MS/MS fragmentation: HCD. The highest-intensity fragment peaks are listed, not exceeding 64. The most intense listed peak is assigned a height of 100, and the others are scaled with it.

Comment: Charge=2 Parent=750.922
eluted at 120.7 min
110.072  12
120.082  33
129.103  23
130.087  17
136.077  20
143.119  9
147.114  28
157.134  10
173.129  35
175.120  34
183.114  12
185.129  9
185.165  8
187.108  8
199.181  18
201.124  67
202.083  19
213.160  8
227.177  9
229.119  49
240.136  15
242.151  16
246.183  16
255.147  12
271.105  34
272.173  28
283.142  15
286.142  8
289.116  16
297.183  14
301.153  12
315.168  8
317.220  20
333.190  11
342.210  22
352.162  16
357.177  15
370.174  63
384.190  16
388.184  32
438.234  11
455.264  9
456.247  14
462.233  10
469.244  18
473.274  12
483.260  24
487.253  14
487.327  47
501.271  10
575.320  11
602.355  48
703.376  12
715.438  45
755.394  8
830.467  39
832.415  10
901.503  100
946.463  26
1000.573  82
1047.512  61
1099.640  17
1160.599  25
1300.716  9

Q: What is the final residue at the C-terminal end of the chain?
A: Lysine, written K.

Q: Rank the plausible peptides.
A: ISGGSVVADLN[+0.9840]GLAVK
How sure: high
Could also be: none found

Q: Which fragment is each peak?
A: y9 = 901.50; y10 = 1000.57; b2 = 201.12; int(DL) = 229.12; y6 = 602.36; y5 = 487.33; y7 = 715.44; y8 = 830.47; a2 = 173.13; y1 = 147.11; b6-H2O = 483.26; y1-H2O = 129.10; y3 = 317.22; int(SGG) = 202.08; y1-NH3 = 130.09; y11 = 1099.64; b5-H2O = 384.19; int(SGGS) = 289.12; y2 = 246.18; int(GLA) = 242.15; int(N[+0.9840]GLA) = 357.18; b3-H2O = 240.14; b2-H2O = 183.11; int(GGSV) = 301.15; a6 = 473.27; b6 = 501.27; int(LA-CO) = 157.13; y14 = 1300.72; int(LA) = 185.13; int(SV) = 187.11; int(VAD) = 286.14; b4 = 315.17